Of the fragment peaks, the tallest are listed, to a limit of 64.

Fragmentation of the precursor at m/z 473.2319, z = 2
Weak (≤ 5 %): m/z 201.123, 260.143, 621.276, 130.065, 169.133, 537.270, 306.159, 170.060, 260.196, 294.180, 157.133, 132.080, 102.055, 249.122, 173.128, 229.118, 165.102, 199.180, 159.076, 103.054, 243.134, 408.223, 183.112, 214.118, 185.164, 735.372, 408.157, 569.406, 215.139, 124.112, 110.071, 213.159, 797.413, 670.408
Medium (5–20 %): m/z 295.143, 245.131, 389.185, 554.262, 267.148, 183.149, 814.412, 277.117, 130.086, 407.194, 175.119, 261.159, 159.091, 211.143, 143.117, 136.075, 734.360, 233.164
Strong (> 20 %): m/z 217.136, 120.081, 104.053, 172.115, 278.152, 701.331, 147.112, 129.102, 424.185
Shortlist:
- MLFFEMK: near certain
Mods: none
Molecular formula: C45H68N8O10S2
Precursor error: -0.8 ppm
Intensity explained: 75%
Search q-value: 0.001
From protein: Cupin type-1 domain-containing protein (PCOR1329_LOCUS16569, A0ABN9R589)
Order taken from the database: none
Fragment assignments:
  102.055 imm E
  104.053 imm M
  120.081 imm F
  129.102 y(1)-H2O
  130.086 y(1)-NH3
  147.112 y(1)
  217.136 a(2)
  233.164 LF-CO internal
  245.131 b(2)
  249.122 FE-CO internal
  260.143 y(2)-H2O
  261.159 LF internal
  267.148 FF-CO internal
  277.117 FE internal
  278.152 y(2)
  295.143 FF internal
  389.185 y(3)-H2O
  407.194 y(3)
  408.157 FEM internal
  424.185 FFE internal
  537.270 LFFE internal
  554.262 y(4)
  701.331 y(5)
  814.412 y(6)

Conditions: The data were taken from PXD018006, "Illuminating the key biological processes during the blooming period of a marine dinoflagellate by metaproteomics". Material from Prorocentrum donghaiense was analysed. Recorded for this sample: material: cells (field phytoplankton); setting: coastal sea, dinoflagellate bloom area; extract: tryptic peptides, high-pH reversed-phase fraction. Proteolytic enzyme: trypsin. Instrument: Q Exactive HF, HCD.